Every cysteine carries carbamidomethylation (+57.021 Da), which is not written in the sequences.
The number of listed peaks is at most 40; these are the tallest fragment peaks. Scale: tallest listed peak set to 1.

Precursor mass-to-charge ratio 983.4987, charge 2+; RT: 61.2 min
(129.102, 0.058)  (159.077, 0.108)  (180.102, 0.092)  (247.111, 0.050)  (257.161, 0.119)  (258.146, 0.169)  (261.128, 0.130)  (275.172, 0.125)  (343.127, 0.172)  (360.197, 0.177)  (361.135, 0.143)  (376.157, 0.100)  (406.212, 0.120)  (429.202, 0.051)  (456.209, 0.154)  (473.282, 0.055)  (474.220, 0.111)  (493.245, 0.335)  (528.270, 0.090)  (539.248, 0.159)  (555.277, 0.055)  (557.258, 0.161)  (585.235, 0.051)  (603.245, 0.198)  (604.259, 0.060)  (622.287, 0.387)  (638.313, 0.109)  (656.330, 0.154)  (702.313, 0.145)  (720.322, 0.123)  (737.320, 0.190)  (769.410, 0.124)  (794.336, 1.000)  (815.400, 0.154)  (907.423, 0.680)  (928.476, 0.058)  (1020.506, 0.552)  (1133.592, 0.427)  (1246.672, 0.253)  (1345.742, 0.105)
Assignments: 275.172 y2 +QK; 406.212 y3 +M; 493.245 y4 +S; 622.287 y5 +E; 737.320 y6 +D; 794.336 y7 +G; 907.423 y8 +L; 1020.506 y9 +L; 1133.592 y10 +L; 1246.672 y11 +L; 1345.742 y12 +V; 159.077 b2 +TG; 361.135 b4 +SD; 474.220 b5 +L; 720.322 b7 +M(ox)V; 129.102 y1-H2O; 257.161 y2-H2O; 258.146 y2-NH3; 343.127 b4-H2O; 456.209 b5-H2O; 557.258 b6-CH4SO; 603.245 b6-H2O; 656.330 b7-CH4SO; 702.313 b7-H2O; 769.410 b8-CH4SO; 815.400 b8-H2O; 928.476 b9-H2O; 247.111 int. M(ox)V; 261.128 int. LM(ox); 360.197 int. LM(ox)V; 376.157 int. DLM(ox); 473.282 int. LM(ox)VL
Best match: TGSDLM(ox)VLLLLGDESMQK 99%
Theoretical neutral mass: 1964.9799 Da
Precursor error: +1.5 ppm
Backbone bonds with an ion: 14 of 17
Source protein: Rap1 GTPase-GDP dissociation stimulator 1 (RAP1GDS1, P52306)
Position in protein: 291-308
Protein's organism: Homo sapiens
Order not shown by the fragments: T1-G2, S3-D4, Q17-K18

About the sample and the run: Organism(s): Homo sapiens. The proteins had been digested by trypsin. Peptide fragmentation: HCD.